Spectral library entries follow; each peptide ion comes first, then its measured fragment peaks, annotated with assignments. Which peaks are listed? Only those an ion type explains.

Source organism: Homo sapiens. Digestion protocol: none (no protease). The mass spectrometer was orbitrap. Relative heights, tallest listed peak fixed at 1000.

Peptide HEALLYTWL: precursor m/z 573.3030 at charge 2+
(828.4224,34)(b7+) (810.4133,93)(b7-H2O+) (727.3766,109)(b6+) (699.3812,55)(a6+) (564.3135,252)(b5+) (536.3184,79)(a5+) (451.2295,272)(b4+) (423.2347,61)(a4+)
(338.1456,185)(b3+) (320.1350,101)(b3-H2O+) (318.1810,58)(y2+) (314.1711,31)(int. EAL) (288.1342,53)(int. TW) (267.1088,180)(b2+) (260.1395,76)(int. TW-CO) (249.0983,29)(b2-H2O+)
(239.1138,56)(a2+) (159.0914,1000)(imm. W) (136.0756,329)(imm. Y) (132.1018,155)(y1+) (110.0712,339)(imm. H)
P(correct): 0.99

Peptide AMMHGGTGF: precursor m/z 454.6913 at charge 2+
(668.2633,61)(b7-H2O+) (585.2264,56)(b6+) (326.1280,54)(int. MHG) (223.1077,136)(y2+) (203.0851,100)(b2+) (175.0901,145)(a2+) (166.0863,671)(y1+) (120.0808,1000)(imm. F)
(110.0714,331)(imm. H)
P(correct): 0.98

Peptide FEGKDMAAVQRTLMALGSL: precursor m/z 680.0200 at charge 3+
(1649.8121,287)(b15+) (1621.8177,130)(a15+) (1578.7767,290)(b14+) (1447.7306,562)(b13+) (1429.7217,95)(b13-H2O+) (1419.7369,506)(a13+) (1334.6504,205)(b12+) (1316.6324,119)(b12-H2O+)
(1306.6578,111)(a12+) (1233.6018,87)(b11+) (850.3766,79)(b8+) (779.3381,82)(b7+) (708.3027,80)(b6+) (577.2614,141)(b5+) (301.1504,89)(int. GKD) (277.1186,205)(b2+)
(258.1452,302)(y3-H2O+) (249.1237,359)(a2+) (219.1340,474)(y2+) (201.1234,173)(y2-H2O+) (132.1019,648)(y1+) (120.0808,1000)(imm. F)
P(correct): 0.99